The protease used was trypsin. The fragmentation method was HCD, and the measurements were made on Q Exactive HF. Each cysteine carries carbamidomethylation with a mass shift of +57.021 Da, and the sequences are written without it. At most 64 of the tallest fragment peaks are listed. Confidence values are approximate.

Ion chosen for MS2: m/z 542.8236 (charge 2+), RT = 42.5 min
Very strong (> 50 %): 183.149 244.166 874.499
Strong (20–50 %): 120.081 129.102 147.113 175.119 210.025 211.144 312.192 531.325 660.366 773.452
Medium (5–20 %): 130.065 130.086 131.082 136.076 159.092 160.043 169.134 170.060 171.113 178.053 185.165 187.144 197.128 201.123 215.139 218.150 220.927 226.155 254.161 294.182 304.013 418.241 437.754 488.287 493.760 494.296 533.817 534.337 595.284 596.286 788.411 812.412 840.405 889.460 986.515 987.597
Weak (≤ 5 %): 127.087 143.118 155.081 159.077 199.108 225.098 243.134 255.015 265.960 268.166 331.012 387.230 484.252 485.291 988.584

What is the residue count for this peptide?
The peptide has 9 residues.

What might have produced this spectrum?
PLTIEIKDR
Estimated probability: 99%

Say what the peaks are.
y1 at 175.119, a2 at 183.149, int LT-28 at 187.144, int LT-18 at 197.128, b2 at 211.144, int LT at 215.139, int IE at 243.134, b3-18 at 294.182, b3 at 312.192, y6^2 at 387.230, y3 at 418.241, y7^2 at 437.754, y8-18^2 at 485.291, y8^2 at 494.296, y4 at 531.325, precursor-18^2 at 533.817, y5 at 660.366, y6 at 773.452, y7 at 874.499